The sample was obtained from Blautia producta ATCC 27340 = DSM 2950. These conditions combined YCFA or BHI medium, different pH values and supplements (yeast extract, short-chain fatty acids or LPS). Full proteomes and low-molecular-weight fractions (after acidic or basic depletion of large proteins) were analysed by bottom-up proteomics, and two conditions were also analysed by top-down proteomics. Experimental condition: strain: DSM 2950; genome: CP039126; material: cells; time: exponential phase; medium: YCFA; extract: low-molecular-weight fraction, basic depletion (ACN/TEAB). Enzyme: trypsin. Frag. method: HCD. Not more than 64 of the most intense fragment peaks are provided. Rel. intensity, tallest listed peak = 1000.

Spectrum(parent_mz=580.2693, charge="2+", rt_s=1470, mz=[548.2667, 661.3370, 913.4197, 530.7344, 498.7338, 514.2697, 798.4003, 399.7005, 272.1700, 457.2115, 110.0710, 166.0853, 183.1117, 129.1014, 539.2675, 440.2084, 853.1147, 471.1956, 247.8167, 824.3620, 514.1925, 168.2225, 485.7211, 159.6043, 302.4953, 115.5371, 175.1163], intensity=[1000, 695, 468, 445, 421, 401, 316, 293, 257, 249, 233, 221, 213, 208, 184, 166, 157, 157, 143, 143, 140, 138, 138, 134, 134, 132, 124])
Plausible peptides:
- VM[Oxidation]DHFQNPR (0.99)
Mods: oxidation on M2
Molecular formula: C49H74N16O15S
Theoretical neutral mass: 1158.5240 Da
Precursor mass error: +0.0 ppm
Intensity explained: 72%
Source protein: Fe-S cluster assembly scaffold protein NifU (nifU, A0ABX6JJR7)
Protein's organism: Blautia producta
Matched peaks:
110.0710: imm H
175.1163: y1
183.1117: b2-CH4SO
272.1700: y2
399.7005: y6²⁺
457.2115: y7²⁺
498.7338: y8-CH4SO²⁺
514.2697: y4
530.7344: y8²⁺
548.2667: parent-CH4SO²⁺
661.3370: y5
798.4003: y6
824.3620: b7-CH4SO
913.4197: y7